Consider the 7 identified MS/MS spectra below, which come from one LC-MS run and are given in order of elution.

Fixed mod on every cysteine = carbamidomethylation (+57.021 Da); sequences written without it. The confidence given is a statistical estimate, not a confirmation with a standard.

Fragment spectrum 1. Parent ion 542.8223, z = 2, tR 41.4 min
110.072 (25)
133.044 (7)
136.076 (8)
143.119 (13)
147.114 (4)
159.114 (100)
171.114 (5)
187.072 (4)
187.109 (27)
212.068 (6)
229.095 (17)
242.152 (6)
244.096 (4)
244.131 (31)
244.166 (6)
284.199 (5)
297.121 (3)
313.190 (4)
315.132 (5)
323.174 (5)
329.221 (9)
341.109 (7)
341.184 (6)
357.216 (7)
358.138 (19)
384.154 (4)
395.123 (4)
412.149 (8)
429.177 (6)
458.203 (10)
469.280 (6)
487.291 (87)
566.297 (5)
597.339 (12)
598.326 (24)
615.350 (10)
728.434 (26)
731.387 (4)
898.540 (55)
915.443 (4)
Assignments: internal-GL-CO at 143.119, y1 at 147.114, a2 at 159.114, internal-GL at 171.114, b2 at 187.109, internal-IQ at 242.152, b3 at 244.131, internal-GLI at 284.199, a4 at 329.221, internal-PGSV at 341.184, b4 at 357.216, y5-H2O at 469.280, y5 at 487.291, y6-H2O at 597.339, y6-NH3 at 598.326, y6 at 615.350, y7 at 728.434, y9 at 898.540
Candidate sequences:
- SVGLIQPGSVK - 0.99
Formula: C48H85N13O15 | Calculated monoisotopic mass: 1083.6288 Da | Bonds covered: 6 of 10 | Protein's organism: Zalophus californianus | Cleavage: one end was not made by the enzyme | Residues whose order the peaks leave open: S1-V2, P7-V10

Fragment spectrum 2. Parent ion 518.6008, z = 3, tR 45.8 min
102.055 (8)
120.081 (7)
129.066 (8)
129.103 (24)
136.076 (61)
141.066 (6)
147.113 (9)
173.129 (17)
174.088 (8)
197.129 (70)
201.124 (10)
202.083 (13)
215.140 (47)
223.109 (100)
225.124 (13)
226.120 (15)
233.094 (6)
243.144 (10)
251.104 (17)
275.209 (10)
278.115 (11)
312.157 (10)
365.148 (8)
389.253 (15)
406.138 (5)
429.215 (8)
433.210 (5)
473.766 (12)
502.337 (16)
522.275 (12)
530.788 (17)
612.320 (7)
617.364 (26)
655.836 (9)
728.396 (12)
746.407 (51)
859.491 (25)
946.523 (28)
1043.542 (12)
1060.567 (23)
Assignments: a1 at 102.055, y1-H2O at 129.103, immonium Y at 136.076, y1 at 147.113, internal-LS-CO at 173.129, internal-NS-CO at 174.088, internal-LS at 201.124, internal-NS at 202.083, a2 at 215.140, internal-SY-CO at 223.109, b2-H2O at 225.124, internal-SY-H2O at 233.094, internal-NK at 243.144, internal-SY at 251.104, y2 at 275.209, internal-YN at 278.115, b3-H2O at 312.157, internal-SYN at 365.148, y3 at 389.253, y8^2+ at 473.766, y4 at 502.337, y9-NH3^2+ at 522.275, y9^2+ at 530.788, y10^2+ at 612.320, y5 at 617.364, y11^2+ at 655.836, y6-H2O at 728.396, y6 at 746.407, y7 at 859.491, y8 at 946.523, y9-NH3 at 1043.542, y9 at 1060.567
Candidate sequences:
- ELSYNSLEDLNKK as its M+1 isotope - 0.99
Formula: C67H109N17O25 | Calculated monoisotopic mass: 1551.7781 Da | Bonds covered: 11 of 12 | Protein's organism: Zalophus californianus | Residues whose order the peaks leave open: E1-L2

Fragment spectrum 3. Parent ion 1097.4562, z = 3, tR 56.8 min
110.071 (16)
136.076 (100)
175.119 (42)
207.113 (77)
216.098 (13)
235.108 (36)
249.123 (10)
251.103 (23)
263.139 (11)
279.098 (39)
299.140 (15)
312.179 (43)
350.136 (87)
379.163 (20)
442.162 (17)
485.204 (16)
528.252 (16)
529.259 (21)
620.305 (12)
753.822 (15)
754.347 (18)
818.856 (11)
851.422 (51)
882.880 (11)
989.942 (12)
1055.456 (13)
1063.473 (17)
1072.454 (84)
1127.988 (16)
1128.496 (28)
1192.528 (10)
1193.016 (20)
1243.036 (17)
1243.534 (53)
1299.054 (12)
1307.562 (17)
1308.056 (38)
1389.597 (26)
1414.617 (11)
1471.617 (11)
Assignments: immonium H at 110.071, immonium Y at 136.076, y1 at 175.119, a2 at 207.113, b2 at 235.108, internal-FT at 249.123, internal-YD-CO at 251.103, internal-YD at 279.098, y2 at 312.179, b3 at 350.136, internal-YDY at 442.162, y4 at 528.252, y4 iso1 at 529.259, y12^2+ at 753.822, y14^2+ at 882.880, y16^2+ at 989.942, y17^2+ at 1063.473, y9 at 1072.454, y18^2+ at 1127.988, y18^2+ iso1 at 1128.496, y19^2+ at 1192.528, y20^2+ at 1243.036, y20^2+ iso1 at 1243.534, y21-NH3^2+ at 1299.054, y21^2+ at 1307.562, b21-H2O^2+ at 1308.056
Candidate sequences:
- AYDYYETEEFTIEEYRDPCSAESEHR as its M+1 isotope - 0.99
Formula: C142H197N35O54S | Calculated monoisotopic mass: 3288.3466 Da | Bonds covered: 14 of 25 | Protein's organism: Zalophus californianus | Residues whose order the peaks leave open: A1-Y2, T11-I12, Y15-D17, P18-E22, S23-E24

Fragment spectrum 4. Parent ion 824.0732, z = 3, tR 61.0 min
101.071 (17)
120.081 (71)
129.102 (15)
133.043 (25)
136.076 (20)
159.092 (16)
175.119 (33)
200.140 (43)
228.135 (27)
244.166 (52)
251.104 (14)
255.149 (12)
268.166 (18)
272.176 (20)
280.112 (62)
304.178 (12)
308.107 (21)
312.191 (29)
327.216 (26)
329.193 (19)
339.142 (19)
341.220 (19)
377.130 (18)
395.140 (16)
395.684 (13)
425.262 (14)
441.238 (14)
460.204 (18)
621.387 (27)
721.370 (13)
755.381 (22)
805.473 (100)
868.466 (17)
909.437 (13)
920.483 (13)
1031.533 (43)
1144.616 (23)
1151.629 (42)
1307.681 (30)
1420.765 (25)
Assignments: immonium Q at 101.071, immonium F at 120.081, immonium W at 159.092, y1 at 175.119, a2 at 272.176, y3 at 425.262, y5 at 621.387, y7 at 805.473, y8 at 920.483, y9-NH3 at 1031.533
Candidate sequences:
- WLLM[Oxidation]QQQADGSFQDPSPVLHR as its M+1 isotope - 0.85
Formula: C109H165N31O33S | Calculated monoisotopic mass: 2468.1907 Da | Bonds covered: 5 of 20 | Protein's organism: Zalophus californianus | Residues whose order the peaks leave open: W1-Q13, P15-S16, P17-V18, L19-H20

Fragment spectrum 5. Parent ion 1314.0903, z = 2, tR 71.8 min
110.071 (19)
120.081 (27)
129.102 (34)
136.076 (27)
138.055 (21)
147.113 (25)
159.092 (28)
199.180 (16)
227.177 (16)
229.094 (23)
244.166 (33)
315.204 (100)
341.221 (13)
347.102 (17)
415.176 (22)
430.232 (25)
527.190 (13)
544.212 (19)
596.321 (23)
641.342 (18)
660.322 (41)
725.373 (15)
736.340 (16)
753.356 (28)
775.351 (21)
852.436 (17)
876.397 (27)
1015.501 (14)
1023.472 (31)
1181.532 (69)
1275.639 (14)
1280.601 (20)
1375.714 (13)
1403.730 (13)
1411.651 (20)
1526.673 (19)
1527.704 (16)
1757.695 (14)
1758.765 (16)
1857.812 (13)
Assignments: immonium F at 120.081, y1-H2O at 129.102, y1 at 147.113, immonium W at 159.092, a2 at 199.180, b2 at 227.177, internal-NN at 229.094, y3 at 315.204, b3 at 341.221, internal-CAD at 347.102, internal-NNW at 415.176, y4 at 430.232, b5 at 641.342, y6 at 660.322, b6-NH3 at 753.356, y7 at 775.351, b7-NH3 at 852.436, y8 at 876.397, y9 at 1023.472, y11 at 1181.532, y12 at 1280.601, y13 at 1411.651, y14 at 1526.673
Candidate sequences:
- LLNNWEVCADMVGTFTDTEDPAK as its M+1 isotope - 0.95
Formula: C113H172N28O40S2 | Calculated monoisotopic mass: 2625.1727 Da | Bonds covered: 14 of 22 | Protein's organism: Zalophus californianus | Residues whose order the peaks leave open: N4-W5, E6-A9, G13-T14, T18-E19, P21-A22

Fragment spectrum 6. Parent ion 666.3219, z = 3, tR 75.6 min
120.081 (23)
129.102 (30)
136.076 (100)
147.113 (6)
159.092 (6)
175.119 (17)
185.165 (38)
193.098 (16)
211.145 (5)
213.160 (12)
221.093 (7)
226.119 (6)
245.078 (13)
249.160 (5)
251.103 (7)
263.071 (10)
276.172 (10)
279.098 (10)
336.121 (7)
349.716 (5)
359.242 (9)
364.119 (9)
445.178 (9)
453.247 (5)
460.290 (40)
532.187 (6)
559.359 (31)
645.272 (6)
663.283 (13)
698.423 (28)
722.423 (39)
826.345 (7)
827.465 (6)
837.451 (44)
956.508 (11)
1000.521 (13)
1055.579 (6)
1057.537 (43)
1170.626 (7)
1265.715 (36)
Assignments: immonium Y at 136.076, immonium W at 159.092, y1 at 175.119, internal-GY-CO at 193.098, internal-GY at 221.093, internal-YD-CO at 251.103, b2 at 263.071, internal-YD at 279.098, a3 at 336.121, y3 at 359.242, b3 at 364.119, y4 at 460.290, b4-H2O at 532.187, y5 at 559.359, b5-H2O at 645.272, b5 at 663.283, y6 at 722.423, b6 at 826.345, y7 at 837.451, y8 at 1000.521, y9 at 1057.537, y10 at 1170.626
Candidate sequences:
- M[Oxidation]DTWLYLGYDYVTALR as its M+1 isotope - 0.99
Formula: C93H134N20O27S | Calculated monoisotopic mass: 1994.9448 Da | Bonds covered: 12 of 15 | Protein's organism: Zalophus californianus | Residues whose order the peaks leave open: M1-D2, W4-L5, A14-L15

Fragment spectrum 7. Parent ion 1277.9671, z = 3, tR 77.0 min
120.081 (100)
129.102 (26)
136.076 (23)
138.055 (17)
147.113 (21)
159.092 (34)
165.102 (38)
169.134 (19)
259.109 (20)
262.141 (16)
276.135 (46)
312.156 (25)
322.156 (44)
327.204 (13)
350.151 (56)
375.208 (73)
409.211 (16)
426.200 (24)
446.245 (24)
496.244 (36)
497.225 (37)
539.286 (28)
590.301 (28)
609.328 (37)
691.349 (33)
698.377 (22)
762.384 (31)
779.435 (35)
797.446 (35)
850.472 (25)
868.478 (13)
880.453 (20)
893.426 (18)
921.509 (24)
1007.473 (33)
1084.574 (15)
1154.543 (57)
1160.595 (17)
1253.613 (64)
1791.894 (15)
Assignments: immonium F at 120.081, y1-H2O at 129.102, immonium Y at 136.076, y1 at 147.113, immonium W at 159.092, internal-DPV at 312.156, a2 at 322.156, internal-PTK at 327.204, b2 at 350.151, y3 at 375.208, internal-PVDN at 426.200, y4 at 446.245, b3 at 497.225, internal-PVDNI at 539.286, y6 at 590.301, y7 at 691.349, internal-PTKEEL at 698.377, y8 at 762.384, b16-H2O^2+ at 880.453, y9 at 893.426, y10 at 1007.473, y11 at 1154.543, y12 at 1253.613, y17 at 1791.894
Candidate sequences:
- WYFIAGAAPTKEELVTFDPVDNIVFNMATGSAPMK as its M+1 isotope - 0.90
Formula: C177H264N40O51S2 | Calculated monoisotopic mass: 3829.8736 Da | Bonds covered: 13 of 34 | Protein's organism: Zalophus californianus | Residues whose order the peaks leave open: W1-Y2, I4-D18, P19-I23, G30-S31, P33-M34

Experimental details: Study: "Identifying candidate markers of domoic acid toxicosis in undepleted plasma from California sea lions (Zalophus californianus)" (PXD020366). The sample was taken from Zalophus californianus. Plasma diluted, reduced (DTT), alkylated (chloroacetamide), LysC/trypsin digested, C18 spin-column cleanup; nanoLC C18 65 min gradient on Orbitrap Fusion Lumos, positive mode, data-dependent HCD, high-resolution MS1 and MS2, label-free MS1 quantification. Sample conditions: material: plasma, undepleted. The protease used was trypsin. The measurements were made on Orbitrap Fusion Lumos.